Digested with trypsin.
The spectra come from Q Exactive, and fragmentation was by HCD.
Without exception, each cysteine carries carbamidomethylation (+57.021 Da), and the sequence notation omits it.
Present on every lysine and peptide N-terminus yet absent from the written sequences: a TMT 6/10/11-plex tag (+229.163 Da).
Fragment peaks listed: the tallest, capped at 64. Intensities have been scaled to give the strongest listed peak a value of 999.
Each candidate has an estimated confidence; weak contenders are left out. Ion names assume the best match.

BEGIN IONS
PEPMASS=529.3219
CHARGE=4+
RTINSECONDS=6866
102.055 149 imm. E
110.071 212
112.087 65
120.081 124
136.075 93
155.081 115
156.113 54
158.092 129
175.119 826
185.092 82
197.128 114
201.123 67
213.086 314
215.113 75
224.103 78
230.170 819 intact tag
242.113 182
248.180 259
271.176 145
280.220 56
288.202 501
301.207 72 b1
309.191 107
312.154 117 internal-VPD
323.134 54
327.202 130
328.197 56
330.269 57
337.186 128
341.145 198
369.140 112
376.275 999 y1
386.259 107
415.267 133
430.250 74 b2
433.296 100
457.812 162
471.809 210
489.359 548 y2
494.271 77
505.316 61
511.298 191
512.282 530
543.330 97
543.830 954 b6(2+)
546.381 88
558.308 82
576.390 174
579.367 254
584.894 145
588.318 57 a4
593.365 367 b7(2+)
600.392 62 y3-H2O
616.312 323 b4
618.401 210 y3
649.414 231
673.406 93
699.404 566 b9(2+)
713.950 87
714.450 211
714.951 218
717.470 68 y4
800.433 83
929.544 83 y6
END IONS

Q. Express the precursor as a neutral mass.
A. Neutral mass: 2113.258 Da; formula: (m/z − 1.00728) × 4.

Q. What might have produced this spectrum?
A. AEGEIKVPDVELK
Reliability: 99%
Other contenders: none in contention

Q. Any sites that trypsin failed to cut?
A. 1; cleavage was missed after K6.

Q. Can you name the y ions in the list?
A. y1, y2, y3, y4 and y6.

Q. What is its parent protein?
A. AHNAK nucleoprotein (Ahnak, E9Q616), residues 842 to 854.